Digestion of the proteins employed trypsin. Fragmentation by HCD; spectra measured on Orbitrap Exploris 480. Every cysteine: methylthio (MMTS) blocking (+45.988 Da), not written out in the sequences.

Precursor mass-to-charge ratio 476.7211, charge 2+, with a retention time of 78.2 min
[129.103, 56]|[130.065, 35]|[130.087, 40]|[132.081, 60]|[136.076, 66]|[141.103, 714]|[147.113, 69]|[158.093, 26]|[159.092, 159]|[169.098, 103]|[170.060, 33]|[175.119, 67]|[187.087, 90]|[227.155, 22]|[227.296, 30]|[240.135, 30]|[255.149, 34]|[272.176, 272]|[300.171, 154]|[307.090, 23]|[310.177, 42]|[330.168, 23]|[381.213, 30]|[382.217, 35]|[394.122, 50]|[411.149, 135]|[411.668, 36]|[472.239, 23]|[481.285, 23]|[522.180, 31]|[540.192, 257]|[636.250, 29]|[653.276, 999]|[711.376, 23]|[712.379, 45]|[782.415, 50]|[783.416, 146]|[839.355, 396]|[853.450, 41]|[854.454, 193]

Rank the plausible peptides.
IWLESCR, near certain, 99%

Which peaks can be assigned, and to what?
653.276: y5, 839.355: y6, 272.176: a2, 540.192: y4, 159.092: immonium W, 300.171: b2, 411.149: y3, 175.119: y1, 394.122: y3-17, 411.668: y6-17^2+, 522.180: y4-18, 636.250: y5-17, 158.093: y1-17, 330.168: int. LES, 307.090: y2-17